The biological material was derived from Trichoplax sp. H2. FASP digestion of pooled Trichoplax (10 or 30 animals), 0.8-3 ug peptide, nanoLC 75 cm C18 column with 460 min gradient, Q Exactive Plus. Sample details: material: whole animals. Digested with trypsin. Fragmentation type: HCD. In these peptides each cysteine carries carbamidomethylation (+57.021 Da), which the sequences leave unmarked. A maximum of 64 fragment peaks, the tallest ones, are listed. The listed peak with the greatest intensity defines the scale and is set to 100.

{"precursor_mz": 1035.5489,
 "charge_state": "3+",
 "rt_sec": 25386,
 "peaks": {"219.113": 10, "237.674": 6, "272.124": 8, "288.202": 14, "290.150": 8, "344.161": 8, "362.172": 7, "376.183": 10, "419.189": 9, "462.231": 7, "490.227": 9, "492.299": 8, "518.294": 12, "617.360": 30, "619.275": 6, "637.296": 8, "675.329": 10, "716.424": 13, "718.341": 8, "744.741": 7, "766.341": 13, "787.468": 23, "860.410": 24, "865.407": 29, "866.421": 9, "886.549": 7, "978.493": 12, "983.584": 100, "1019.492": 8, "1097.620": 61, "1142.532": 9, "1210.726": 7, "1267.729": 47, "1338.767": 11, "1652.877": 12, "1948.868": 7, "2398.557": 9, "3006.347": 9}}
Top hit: AFAEAFEVIPYTLAENAGLNPVAVVTELR
ID confidence: 99%
Competing matches: none
Modifications: none
Chemical formula: C143H222N34O43
Monoisotopic mass: 3103.6230 Da
Precursor error: +0.6 ppm
Intensity explained: 83%
Bond coverage: 20 of 28
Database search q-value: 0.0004
Protein match: T-complex protein 1 subunit delta (TRIADDRAFT_63418, B3SAB2)
Order taken from the database: A1-F2, P10-L13, A14-N16, T26-E27, L28-R29
Matched peaks: 219.113 = b2; 272.124 = AEA internal; 288.202 = y2; 290.150 = b3; 344.161 = PYT-H2O internal; 362.172 = PYT internal; 376.183 = FEV internal; 419.189 = b4; 462.231 = a5; 490.227 = b5; 492.299 = y9²⁺; 518.294 = y4; 617.360 = y5; 637.296 = b6; 675.329 = PYTLAE internal; 716.424 = y6; 766.341 = b7; 787.468 = y7; 865.407 = b8; 886.549 = y8; 978.493 = b9; 983.584 = y9; 1097.620 = y10; 1210.726 = y11; 1267.729 = y12; 1338.767 = y13; 1652.877 = y16